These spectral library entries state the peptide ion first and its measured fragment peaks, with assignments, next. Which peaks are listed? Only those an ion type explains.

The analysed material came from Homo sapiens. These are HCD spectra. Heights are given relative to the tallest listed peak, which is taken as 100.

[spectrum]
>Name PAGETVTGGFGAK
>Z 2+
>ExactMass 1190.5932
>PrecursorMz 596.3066
84.045/37 = E-H2O immonium
84.082/80 = K-NH3 immonium
102.056/33 = E immonium
120.081/48 = F immonium
129.103/100 = y1-H2O
130.087/41 = y1-NH3
141.102/86 = a2
147.113/71 = y1
169.097/66 = b2
200.139/8 = y2-H2O
201.124/32 = y2-NH3
216.097/12 = internal-TGG
218.149/15 = y2
226.119/32 = b3
257.160/5 = y3-H2O
258.110/8 = internal-AGE
258.144/16 = y3-NH3
275.172/21 = y3
327.165/15 = a4
355.161/23 = b4
422.237/13 = y4
438.197/5 = b5-H2O
456.207/5 = b5
479.260/14 = y5
536.285/24 = y6
637.331/52 = y7
736.403/22 = y8
837.450/31 = y9
1023.513/41 = y11
1076.521/5 = y12-H2O
1094.542/28 = y12
Confidence in the match: 99%

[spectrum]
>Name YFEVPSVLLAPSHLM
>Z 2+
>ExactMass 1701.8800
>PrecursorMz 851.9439
120.080/30 = F immonium
136.075/39 = Y immonium
167.081/2 = internal-PS-H2O
185.092/7 = internal-PS
185.128/2 = internal-LA
185.164/4 = internal-VL-CO
197.128/6 = internal-VP
199.180/6 = internal-LL-CO
201.123/10 = internal-EV-CO
213.159/7 = internal-VL
227.174/4 = internal-LL
229.117/5 = internal-EV
251.149/6 = internal-HL
263.140/2 = y2
277.117/19 = internal-FE
283.143/100 = a2
304.139/6 = internal-PSH-H2O
311.137/97 = b2
322.149/7 = internal-PSH
326.239/3 = internal-VLL
376.184/11 = internal-FEV
393.187/4 = internal-APSH
397.243/12 = internal-PSVL
400.200/11 = y3
412.186/5 = a3
435.233/18 = internal-PSHL
440.180/93 = b3
511.255/6 = a4
539.245/7 = b4
566.271/2 = y5-H2O
581.365/12 = internal-PSVLLA
582.823/5 = y11++
584.283/84 = y5
655.319/37 = y6
768.402/12 = y7
881.483/17 = y8
980.548/4 = y9
1067.577/6 = y10
1146.622/4 = y11-H2O
1164.639/91 = y11
1263.688/6 = y12
1392.747/5 = y13
Confidence in the match: 99%

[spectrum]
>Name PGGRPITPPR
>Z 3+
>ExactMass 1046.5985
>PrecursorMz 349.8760
175.120/3 = y1
271.154/7 = internal-GGR
272.172/3 = y2
340.708/3 = y6++
369.228/9 = y3
447.275/8 = y8++
470.276/4 = y4
475.784/100 = y9++
680.418/9 = y6
Confidence in the match: 99%

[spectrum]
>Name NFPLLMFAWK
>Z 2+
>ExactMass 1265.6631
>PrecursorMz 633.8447
183.149/44 = internal-PL-CO
199.180/20 = internal-LL-CO
211.144/29 = internal-PL
227.175/10 = internal-LL
234.123/92 = a2
262.118/7 = b2
324.228/23 = internal-PLL
333.192/7 = y2
358.213/4 = internal-FPL
359.175/5 = b3
404.229/6 = y3
503.284/29 = y8++
551.296/10 = y4
673.372/8 = internal-PLLMFA
682.338/28 = y5
795.422/53 = y6
908.495/34 = y7
1005.553/100 = y8
Confidence in the match: 99%